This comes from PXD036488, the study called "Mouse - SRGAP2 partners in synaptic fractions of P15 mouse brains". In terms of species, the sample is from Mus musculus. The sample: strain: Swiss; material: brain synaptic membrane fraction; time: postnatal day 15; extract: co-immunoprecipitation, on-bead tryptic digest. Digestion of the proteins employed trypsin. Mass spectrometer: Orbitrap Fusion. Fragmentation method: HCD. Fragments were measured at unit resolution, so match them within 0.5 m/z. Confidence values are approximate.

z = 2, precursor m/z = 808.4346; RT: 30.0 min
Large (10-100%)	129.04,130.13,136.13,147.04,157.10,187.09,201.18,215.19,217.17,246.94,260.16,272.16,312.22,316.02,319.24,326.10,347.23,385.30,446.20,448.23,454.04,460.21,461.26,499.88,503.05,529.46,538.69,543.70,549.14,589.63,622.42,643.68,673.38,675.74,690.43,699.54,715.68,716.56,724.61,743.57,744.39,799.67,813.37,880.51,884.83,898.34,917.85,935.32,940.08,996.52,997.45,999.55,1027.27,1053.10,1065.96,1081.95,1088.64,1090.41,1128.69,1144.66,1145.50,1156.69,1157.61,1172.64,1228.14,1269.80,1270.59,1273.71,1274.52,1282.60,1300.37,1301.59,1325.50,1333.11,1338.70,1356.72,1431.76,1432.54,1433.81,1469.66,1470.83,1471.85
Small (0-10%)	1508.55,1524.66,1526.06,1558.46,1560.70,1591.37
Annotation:
mz,ion
129.04,y1-18
147.04,y1
157.10,a2
260.16,y2
272.16,b3
347.23,y3
460.21,y4
716.56,y13^2+
799.67,precursor-18^2+
1144.66,y10
1145.50,y10 13C
1156.69,b11
1269.80,b12
1273.71,y11
1338.70,b13-18
1356.72,b13
1431.76,y13
1469.66,b14
1470.83,b14 13C
Proposed peptide: AISAENERVGELSLK (prob. 0.99)
Chemical formula: C68H118N20O25
Error: -1.9 ppm
Intensity explained: 28%
Protein: Cytoplasmic dynein 2 intermediate chain 1 (Dync2i1, Q8C761)
Taxon: Mus musculus
Residues whose order the peaks leave open: A1-I2, N6-E11